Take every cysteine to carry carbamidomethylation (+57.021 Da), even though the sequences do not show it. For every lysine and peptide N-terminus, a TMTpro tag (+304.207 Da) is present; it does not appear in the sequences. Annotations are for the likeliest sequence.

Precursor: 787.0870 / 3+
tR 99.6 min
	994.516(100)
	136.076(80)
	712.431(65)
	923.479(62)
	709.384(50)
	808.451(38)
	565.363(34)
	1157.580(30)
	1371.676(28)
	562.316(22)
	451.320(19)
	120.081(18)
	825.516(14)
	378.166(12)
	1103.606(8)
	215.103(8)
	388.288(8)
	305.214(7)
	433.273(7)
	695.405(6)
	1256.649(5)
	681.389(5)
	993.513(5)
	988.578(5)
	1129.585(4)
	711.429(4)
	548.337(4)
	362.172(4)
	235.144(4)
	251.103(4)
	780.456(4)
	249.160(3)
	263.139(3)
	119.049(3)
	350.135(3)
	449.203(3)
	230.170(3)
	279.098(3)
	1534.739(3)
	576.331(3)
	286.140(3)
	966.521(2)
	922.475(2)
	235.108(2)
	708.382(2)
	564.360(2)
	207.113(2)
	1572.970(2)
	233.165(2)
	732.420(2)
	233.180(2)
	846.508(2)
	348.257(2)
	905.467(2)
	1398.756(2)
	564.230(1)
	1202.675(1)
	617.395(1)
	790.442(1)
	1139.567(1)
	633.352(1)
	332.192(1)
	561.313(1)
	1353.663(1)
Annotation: y(1) at 451.320; y(2) at 565.363; y(3) at 712.431; y(4) at 825.516; y(5) at 988.578; y(6) at 1103.606; y(7) at 1202.675; b(1) at 433.273; b(2) at 562.316; b(3) at 709.384; b(4) at 808.451; b(5) at 923.479; b(6) at 994.516; b(7) at 1157.580; b(8) at 1256.649; b(9) at 1371.676; b(10) at 1534.739; y(2)-17 at 548.337; y(3)-17 at 695.405; b(4)-18 at 790.442; b(5)-18 at 905.467; b(7)-18 at 1139.567; b(9)-18 at 1353.663; a(3) at 681.389; a(4) at 780.456; a(6) at 966.521; a(7) at 1129.585; internal-AY-28 at 207.113; internal-VD at 215.103; internal-AY at 235.108; internal-YV-28 at 235.144; internal-DY-28 at 251.103; internal-YV at 263.139; internal-DY at 279.098; internal-VDA at 286.140; internal-DAY at 350.135; internal-FVD at 362.172; internal-YVD at 378.166; internal-VDAY at 449.203; imm. F at 120.081; imm. Y at 136.076; whole tag at 305.214
Peptide matches:
1) QEFVDAYVDYIFNK - 0.99
Mods: only the fixed ones; Precursor mass error: -0.1 ppm; Bonds covered: 13 of 13; Taxon: Rattus norvegicus; Observed mass: 2358.239 Da; Order not shown by the fragments: none

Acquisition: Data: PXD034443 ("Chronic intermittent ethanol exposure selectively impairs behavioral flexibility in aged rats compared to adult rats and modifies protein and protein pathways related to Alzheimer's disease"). The specimen is from Rattus norvegicus. Sample conditions: material: hippocampus; time: aged (70 weeks old at start); tmt mix: ethanol gavage and water gavage rats; fraction: 9. The digest was prepared with trypsin. Instrument of acquisition: Q Exactive HF.